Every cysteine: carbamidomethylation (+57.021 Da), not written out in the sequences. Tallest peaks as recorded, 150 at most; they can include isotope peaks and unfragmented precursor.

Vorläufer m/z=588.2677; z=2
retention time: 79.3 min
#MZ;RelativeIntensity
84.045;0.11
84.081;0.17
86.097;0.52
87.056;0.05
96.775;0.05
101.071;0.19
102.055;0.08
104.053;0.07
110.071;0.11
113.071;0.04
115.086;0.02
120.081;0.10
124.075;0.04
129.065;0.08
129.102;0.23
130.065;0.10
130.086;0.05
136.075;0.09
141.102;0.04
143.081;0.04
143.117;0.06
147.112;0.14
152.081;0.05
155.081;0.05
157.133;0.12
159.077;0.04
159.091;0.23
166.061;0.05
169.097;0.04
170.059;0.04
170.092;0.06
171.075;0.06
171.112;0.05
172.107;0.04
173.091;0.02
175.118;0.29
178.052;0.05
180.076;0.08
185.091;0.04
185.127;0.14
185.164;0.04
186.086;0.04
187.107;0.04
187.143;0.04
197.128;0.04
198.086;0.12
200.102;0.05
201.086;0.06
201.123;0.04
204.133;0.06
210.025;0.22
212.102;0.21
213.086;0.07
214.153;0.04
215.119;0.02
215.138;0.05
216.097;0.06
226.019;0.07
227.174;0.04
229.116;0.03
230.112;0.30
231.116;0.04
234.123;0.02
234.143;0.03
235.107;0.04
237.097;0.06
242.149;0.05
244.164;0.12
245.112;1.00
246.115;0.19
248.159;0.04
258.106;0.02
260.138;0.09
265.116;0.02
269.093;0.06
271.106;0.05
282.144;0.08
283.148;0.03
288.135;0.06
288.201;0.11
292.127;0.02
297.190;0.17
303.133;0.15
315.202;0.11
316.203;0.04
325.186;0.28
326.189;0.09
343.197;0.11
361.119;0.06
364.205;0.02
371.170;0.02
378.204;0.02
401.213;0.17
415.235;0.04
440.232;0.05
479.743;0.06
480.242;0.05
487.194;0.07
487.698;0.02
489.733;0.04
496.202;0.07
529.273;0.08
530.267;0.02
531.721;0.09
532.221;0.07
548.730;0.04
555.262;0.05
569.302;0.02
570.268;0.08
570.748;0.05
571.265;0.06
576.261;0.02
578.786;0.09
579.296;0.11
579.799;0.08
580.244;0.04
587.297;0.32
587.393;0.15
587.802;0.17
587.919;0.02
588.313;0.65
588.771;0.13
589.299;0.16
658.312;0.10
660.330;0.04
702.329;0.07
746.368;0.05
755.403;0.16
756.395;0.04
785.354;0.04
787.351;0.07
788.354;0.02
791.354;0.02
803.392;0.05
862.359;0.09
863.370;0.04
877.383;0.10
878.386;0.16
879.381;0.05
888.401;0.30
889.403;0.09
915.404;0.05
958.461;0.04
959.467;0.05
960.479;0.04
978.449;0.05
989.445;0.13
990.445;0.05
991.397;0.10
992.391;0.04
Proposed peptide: LAECFDQHR, probability 99%
Mods: only the fixed ones | Elemental formula: C49H74N16O16S | Precursor error: +1.6 ppm | Intensity explained: 17% | Bonds covered: 7 of 8 | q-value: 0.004 | Neutral mass: 1174.521 Da
Annotation: 84.045 [imm(E-H2O)]; 86.097 [imm(L/I)]; 101.071 [imm(Q)]; 102.055 [imm(E)]; 110.071 [imm(H)]; 120.081 [imm(F)]; 157.133 [a2]; 175.118 [y1]; 185.127 [b2]; 440.232 [y3]; 487.194 [y7-H2O^2]; 487.698 [y7-H2O^2+i]; 496.202 [y7^2]; 531.721 [y8^2]; 532.221 [y8^2+i]; 555.262 [y4]; 702.329 [y5]; 862.359 [y6]; 863.370 [y6+i]; 991.397 [y7]

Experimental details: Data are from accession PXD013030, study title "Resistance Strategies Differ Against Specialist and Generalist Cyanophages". The proteins were cleaved with trypsin. Instrument: Q Exactive; fragmentation: HCD.